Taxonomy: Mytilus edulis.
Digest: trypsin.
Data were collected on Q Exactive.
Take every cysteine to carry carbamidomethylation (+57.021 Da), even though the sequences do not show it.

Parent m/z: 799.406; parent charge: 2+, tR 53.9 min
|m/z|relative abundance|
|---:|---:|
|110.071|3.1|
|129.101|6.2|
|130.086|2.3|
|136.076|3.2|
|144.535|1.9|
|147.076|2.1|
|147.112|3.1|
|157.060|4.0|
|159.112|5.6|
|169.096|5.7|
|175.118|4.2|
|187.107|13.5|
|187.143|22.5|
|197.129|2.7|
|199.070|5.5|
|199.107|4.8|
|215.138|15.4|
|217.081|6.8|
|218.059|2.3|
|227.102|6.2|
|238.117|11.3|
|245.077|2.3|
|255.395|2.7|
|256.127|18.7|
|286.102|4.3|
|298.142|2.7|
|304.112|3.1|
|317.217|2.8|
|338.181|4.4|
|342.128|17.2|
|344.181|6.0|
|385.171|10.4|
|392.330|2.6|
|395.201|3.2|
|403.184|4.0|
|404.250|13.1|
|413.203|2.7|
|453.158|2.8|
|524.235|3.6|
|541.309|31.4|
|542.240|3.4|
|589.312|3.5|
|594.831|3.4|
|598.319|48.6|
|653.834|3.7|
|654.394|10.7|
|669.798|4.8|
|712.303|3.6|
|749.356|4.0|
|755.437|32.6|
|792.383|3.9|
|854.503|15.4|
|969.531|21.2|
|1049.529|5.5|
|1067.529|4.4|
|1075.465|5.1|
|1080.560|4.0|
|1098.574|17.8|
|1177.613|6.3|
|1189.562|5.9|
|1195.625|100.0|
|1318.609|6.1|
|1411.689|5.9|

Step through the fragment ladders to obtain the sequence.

Charge 2+ and m/z 799.406 put the neutral mass of the precursor at 1596.797 Da.

The y ladder begins at 19.018 (water plus a proton) and is read from the C-terminus:
y1 147.112: +128.094 = K
y3 317.217: +170.105 = a mass that would fit A + V, or G + L/I
y4 404.250: +87.033 = S
y5 541.309: +137.059 = H
y6 654.394: +113.085 = L/I
y7 755.437: +101.043 = T
y8 854.503: +99.066 = V
y9 969.531: +115.028 = D
y10 1098.574: +129.043 = E
y11 1195.625: +97.051 = P
y13 1411.689: +216.064 = a mass that would fit D + T, or E + S
Last y ion to whole peptide (MH+): 186.12 = a mass that would fit S + V

Here is the b series, read from the N-terminus and starting from a proton (1.007):
b2 187.107: +186.100 = a mass that would fit S + V
b4 403.184: +216.077 = a mass that would fit D + T, or E + S

Combined: <gap 186.100><gap 216.077>PEDVTLHS<gap 170.105>K. These steps give only the mass of each gap. Any L could be I.

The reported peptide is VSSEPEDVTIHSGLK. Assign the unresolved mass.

The gap of 186.100 is VS, calculated 186.100.
The gap of 216.077 is SE, calculated 216.075.
The gap of 170.105 is GL, calculated 170.106.
Total: 1596.800 Da calculated, 1596.797 Da from the precursor.

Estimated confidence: 0.99
What each peak is: 110.071 -> imm(H), 129.101 -> y1-H2O, 130.086 -> y1-NH3, 147.112 -> y1, 159.112 -> a2, 169.096 -> b2-H2O, 187.107 -> b2, 187.143 -> internal-TI-CO, 197.129 -> internal-TI-H2O, 199.070 -> internal-SE-H2O, 199.107 -> internal-EP-CO, 215.138 -> internal-TI, 217.081 -> internal-SE, 227.102 -> internal-EP, 245.077 -> internal-ED, 256.127 -> b3-H2O, 286.102 -> internal-SSE-H2O, 304.112 -> internal-SSE, 317.217 -> y3, 338.181 -> internal-IHS, 342.128 -> internal-PED, 385.171 -> b4-H2O, 395.201 -> internal-IHSG, 403.184 -> b4, 404.250 -> y4, 541.309 -> y5, 542.240 -> internal-PEDVT, 589.312 -> y11-H2O²⁺, 598.319 -> y11²⁺, 653.834 -> y12-H2O²⁺, 654.394 -> y6, 755.437 -> y7, 854.503 -> y8, 969.531 -> y9, 1080.560 -> y10-H2O, 1098.574 -> y10, 1177.613 -> y11-H2O, 1195.625 -> y11, 1411.689 -> y13